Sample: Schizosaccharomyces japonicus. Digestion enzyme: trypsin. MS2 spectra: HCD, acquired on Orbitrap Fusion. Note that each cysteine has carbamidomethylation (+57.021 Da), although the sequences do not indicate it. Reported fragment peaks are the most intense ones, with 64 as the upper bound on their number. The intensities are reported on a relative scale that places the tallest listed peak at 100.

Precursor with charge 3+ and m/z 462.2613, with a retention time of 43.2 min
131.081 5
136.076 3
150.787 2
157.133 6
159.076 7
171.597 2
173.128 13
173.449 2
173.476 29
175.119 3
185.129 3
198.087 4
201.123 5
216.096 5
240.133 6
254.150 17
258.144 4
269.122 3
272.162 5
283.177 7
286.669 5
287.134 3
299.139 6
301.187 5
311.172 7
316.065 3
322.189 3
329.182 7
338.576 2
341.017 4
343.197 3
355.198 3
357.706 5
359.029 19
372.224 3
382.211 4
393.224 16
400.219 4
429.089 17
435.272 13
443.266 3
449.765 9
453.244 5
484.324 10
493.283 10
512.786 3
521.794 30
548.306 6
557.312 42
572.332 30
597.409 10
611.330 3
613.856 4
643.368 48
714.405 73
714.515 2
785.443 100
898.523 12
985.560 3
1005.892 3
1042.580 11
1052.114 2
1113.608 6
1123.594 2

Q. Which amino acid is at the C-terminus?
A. Arginine, R.

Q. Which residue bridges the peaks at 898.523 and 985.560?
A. The gap comes to 87.037. The residue that fits is serine (S), residue mass 87.032.

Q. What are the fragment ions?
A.
175.119  y1 +R
435.272  y3 +FI
572.332  y4 +H
286.669  y4++
643.368  y5 +A
322.189  y5++
714.405  y6 +A
357.706  y6++
785.443  y7 +A
393.224  y7++
898.523  y8 +I
449.765  y8++
985.560  y9 +S
493.283  y9++
1042.580  y10 +G
521.794  y10++
1113.608  y11 +A
557.312  y11++
613.856  y12++ +I
159.076  b2 +AS
272.162  b3 +I
343.197  b4 +A
400.219  b5 +G
512.786  y10-H2O++
548.306  y11-H2O++
254.150  b3-H2O
382.211  b5-H2O
131.081  a2
372.224  a5
157.133  int(IA-CO)
173.128  int(SI-CO)
185.129  int(IA)
198.087  int(AGS-H2O)
201.123  int(SI)
216.096  int(AGS)
240.133  int(GSI-H2O)
258.144  int(GSI)
329.182  int(SIAG)

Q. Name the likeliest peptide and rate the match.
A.
1) ASIAGSIAAAHFIR: 99%

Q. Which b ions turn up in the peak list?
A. b2, b3, b4 and b5.

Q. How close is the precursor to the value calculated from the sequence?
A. The m/z calculates to 462.2614, so the error is -0.2 ppm.

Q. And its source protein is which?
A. Fructose-bisphosphate aldolase (SJAG_03373, B6K424), residues 99 to 112.